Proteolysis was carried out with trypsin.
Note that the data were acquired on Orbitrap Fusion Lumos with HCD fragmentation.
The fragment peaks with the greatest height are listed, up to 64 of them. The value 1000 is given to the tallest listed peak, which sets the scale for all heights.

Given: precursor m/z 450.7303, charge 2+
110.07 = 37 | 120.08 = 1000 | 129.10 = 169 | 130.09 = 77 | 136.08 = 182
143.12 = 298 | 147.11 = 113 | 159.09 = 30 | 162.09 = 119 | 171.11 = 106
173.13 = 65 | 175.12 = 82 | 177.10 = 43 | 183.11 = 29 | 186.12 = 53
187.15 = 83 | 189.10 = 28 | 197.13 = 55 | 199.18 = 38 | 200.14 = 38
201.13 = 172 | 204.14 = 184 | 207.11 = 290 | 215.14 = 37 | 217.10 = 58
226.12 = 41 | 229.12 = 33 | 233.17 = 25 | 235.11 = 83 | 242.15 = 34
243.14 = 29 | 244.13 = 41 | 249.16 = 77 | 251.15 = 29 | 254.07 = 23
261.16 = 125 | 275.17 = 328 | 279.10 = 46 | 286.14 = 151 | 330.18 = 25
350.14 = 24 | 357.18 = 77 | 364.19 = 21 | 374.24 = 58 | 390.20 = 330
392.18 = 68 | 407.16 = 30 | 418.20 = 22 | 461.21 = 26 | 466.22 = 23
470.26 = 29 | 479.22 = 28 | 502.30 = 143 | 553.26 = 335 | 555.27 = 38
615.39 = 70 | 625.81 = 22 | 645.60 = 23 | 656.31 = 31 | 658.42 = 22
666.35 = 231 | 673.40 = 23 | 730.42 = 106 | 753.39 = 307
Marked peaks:
y1 +K: 147.11
y2 +G: 204.14
y3 +A: 275.17
y4 +N[Deamidated]: 390.20
y5 +Y: 553.26
y6 +L: 666.35
y7 +S: 753.39
b2 +FS: 235.11
y1-H2O: 129.10
y1-NH3: 130.09
y2-H2O: 186.12
b2-H2O: 217.10
b3-H2O: 330.18
a2: 207.11
int(SL-CO): 173.13
int(SL-H2O): 183.11
int(SL): 201.13
int(YN[Deamidated]): 279.10
int(YN[Deamidated]A): 350.14
int(SLY): 364.19
int(LYN[Deamidated]): 392.18
int(YN[Deamidated]AG): 407.16
int(SLYN[Deamidated]): 479.22
immonium F: 120.08
immonium Y: 136.08
Proposed peptides: {"FSLYN[Deamidated]AGK": "99%"}
PTMs: deamidation on N5; Formula: C42H61N9O13; Precursor error: +7.9 ppm; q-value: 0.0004; Neutral mass: 899.446 Da; Residues whose order the peaks leave open: none